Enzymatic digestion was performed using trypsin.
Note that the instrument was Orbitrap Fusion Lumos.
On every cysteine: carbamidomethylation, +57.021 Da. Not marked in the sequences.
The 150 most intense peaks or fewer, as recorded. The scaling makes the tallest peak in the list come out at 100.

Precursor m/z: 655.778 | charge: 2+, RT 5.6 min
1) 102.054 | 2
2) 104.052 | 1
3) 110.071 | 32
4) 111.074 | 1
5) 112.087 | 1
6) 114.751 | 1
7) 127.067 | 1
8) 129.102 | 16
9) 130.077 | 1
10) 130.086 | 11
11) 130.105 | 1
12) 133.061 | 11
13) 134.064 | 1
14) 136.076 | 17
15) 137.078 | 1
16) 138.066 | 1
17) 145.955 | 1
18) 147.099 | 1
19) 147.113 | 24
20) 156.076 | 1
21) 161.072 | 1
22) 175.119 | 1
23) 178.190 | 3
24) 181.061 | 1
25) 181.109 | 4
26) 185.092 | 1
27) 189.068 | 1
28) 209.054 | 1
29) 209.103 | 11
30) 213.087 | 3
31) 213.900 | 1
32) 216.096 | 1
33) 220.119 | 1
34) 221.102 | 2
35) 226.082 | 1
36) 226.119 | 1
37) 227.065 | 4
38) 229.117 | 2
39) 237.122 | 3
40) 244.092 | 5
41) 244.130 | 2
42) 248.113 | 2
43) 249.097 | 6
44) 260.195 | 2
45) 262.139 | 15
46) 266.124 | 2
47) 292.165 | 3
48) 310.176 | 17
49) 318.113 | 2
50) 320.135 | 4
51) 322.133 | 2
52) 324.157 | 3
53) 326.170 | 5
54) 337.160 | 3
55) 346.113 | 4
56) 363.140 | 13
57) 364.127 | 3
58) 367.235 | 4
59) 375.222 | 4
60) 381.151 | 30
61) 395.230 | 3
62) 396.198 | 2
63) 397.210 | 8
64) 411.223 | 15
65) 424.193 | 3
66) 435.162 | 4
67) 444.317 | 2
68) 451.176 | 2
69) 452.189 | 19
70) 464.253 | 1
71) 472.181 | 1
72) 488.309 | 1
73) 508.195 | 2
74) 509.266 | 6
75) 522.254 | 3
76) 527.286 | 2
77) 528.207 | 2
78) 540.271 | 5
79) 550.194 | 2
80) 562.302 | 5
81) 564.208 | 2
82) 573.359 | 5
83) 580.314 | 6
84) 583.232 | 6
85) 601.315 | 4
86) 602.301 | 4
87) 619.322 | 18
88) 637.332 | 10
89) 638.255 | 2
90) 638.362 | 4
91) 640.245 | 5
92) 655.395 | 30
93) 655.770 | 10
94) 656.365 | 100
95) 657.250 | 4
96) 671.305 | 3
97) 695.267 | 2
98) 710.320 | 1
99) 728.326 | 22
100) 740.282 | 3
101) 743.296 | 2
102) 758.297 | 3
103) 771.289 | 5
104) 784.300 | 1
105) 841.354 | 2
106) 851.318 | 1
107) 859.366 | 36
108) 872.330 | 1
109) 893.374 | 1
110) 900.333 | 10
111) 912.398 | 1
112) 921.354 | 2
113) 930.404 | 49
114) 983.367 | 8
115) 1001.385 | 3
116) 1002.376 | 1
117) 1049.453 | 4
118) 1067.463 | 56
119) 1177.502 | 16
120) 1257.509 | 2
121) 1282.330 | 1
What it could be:
  DQHAMGMETYK, confident, 99%
Backbone bonds with an ion: 9 of 10; Neutral mass: 1309.541 Da; Residues whose order the peaks leave open: D1-Q2
What each peak is:
147.11,y1
310.18,y2
411.22,y3
540.27,y4
671.31,y5
728.33,y6
859.37,y7
930.40,y8
1067.46,y9
244.09,b2
381.15,b3
452.19,b4
583.23,b5
640.25,b6
771.29,b7
900.33,b8
1001.39,b9
129.10,y1-H2O
130.09,y1-NH3
292.17,y2-H2O
522.25,y4-H2O
710.32,y6-H2O
841.35,y7-H2O
912.40,y8-H2O
1049.45,y9-H2O
1177.50,y10-H2O
226.08,b2-H2O
227.07,b2-NH3
363.14,b3-H2O
364.13,b3-NH3
435.16,b4-NH3
983.37,b9-H2O
216.10,a2
424.19,a4
743.30,a7
161.07,int. MG-CO
181.11,int. HA-CO
189.07,int. MG
209.10,int. HA
266.12,int. QH
318.11,int. GME
337.16,int. QHA
102.05,Imm-E
104.05,Imm-M
110.07,Imm-H
136.08,Imm-Y
111.07,Imm-H iso1
130.11,y1-H2O iso1
137.08,Imm-Y iso1